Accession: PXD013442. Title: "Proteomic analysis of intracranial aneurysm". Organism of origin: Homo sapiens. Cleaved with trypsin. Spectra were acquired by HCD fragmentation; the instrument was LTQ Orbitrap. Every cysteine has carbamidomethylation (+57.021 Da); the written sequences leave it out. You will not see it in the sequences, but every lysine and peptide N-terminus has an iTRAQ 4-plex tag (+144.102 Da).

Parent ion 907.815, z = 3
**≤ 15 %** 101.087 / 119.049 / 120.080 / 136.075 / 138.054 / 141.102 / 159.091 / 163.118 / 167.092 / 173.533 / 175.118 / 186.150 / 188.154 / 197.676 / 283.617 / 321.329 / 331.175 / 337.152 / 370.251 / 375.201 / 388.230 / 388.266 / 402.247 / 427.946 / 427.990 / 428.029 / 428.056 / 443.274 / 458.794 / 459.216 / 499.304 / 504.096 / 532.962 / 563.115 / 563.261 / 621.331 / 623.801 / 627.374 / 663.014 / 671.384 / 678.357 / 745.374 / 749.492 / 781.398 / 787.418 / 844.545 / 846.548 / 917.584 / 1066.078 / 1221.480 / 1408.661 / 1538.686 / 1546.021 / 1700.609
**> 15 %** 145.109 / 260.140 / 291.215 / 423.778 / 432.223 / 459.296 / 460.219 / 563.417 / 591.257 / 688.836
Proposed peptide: DAEMPATEKDLAEDAPWKK (prob. 99%)
PTMs: only the fixed ones | Monoisotopic mass: 2720.4178 Da | Explained intensity: 63% | Bond coverage: 11 of 18 | From protein: Filamin-A (FLNA, P21333) | Protein positions: 25-43 | Taxon: Homo sapiens | Residues the ladder does not order: P5-D10, A12-D14
Fragment annotation:
m/z 460.219: b3
m/z 459.296: y5^2+
m/z 591.257: b4
m/z 291.215: y1
m/z 260.140: b1
m/z 423.778: y4^2+
m/z 688.836: b10^2+
m/z 432.223: a3
m/z 145.109: whole tag
m/z 563.417: y2
m/z 846.548: y4
m/z 331.175: b2
m/z 563.261: a4
m/z 388.230: internal-KD
m/z 749.492: y3
m/z 402.247: internal-EK
m/z 671.384: internal-PATEK
m/z 745.374: b11^2+
m/z 917.584: y5
m/z 627.374: internal-APWK
m/z 1066.078: y15^2+
m/z 159.091: immonium W